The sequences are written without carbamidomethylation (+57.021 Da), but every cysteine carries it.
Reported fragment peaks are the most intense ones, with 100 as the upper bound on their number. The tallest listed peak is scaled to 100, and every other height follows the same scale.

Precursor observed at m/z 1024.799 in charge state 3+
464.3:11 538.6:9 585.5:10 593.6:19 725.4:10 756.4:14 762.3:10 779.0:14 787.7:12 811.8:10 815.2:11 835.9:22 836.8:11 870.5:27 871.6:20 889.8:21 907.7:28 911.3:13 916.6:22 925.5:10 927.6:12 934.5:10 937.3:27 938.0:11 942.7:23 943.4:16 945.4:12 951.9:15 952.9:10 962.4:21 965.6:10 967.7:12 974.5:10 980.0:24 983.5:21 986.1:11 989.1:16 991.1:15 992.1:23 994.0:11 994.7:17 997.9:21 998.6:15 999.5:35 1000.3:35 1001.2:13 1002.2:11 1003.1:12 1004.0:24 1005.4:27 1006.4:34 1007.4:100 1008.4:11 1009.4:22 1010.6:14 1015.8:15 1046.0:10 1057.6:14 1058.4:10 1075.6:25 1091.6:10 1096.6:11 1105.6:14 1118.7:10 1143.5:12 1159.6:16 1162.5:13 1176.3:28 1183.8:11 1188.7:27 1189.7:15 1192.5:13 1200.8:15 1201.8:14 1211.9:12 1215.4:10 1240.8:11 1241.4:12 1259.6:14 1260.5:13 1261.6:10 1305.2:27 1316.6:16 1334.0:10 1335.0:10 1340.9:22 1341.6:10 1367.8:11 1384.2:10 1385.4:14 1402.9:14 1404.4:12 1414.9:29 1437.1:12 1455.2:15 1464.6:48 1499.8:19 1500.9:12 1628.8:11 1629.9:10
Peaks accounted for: 464.3 y4, 756.4 y6 +YE, 870.5 y7 +N, 983.5 y8 +I, 1143.5 y9 +C, 1200.8 y10 +G, 1499.8 y13 +DSN[-17.0265], 1628.8 y14 +E, 815.2 y14++, 907.7 y16++ +GQ, 999.5 y18++ +LA, 1091.6 y20++ +AL, 1335.0 y24++, 762.3 b6, 962.4 b8 +EA, 1075.6 b9 +L, 1188.7 b10 +L, 1259.6 b11 +A, 1316.6 b12 +G, 787.7 b14++ +QE, 937.3 b17++ +DSN[-17.0265], 1240.8 b22++, 1305.2 b23++ +E, 1340.9 b24++ +A, 945.4 b8-NH3, 965.6 b18++ or y8-H2O, 1189.7 b10 isotope, 1260.5 b11 isotope, 1500.9 y13 isotope, 1629.9 y14 isotope
Matches:
#1 M[+15.9949]KEEEVEALLAGQEDSN[-17.0265]GCINYEAFVK (tentative)
#2 M[+15.9949]KEEEVEALLAGQ[-17.0265]EDSNGCINYEAFVK (doubtful)
The site of the modification is ambiguous.

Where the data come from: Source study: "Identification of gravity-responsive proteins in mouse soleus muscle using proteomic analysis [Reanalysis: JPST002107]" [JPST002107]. Source species: Mus musculus. Conditions of this sample: strain: C57BL/6J; material: soleus muscle; treatment: hypergravity. Peptides were generated by digestion with trypsin. Measurements were performed with LTQ Orbitrap Elite as the instrument. Fragment masses are of low resolution, good to about 0.5 m/z.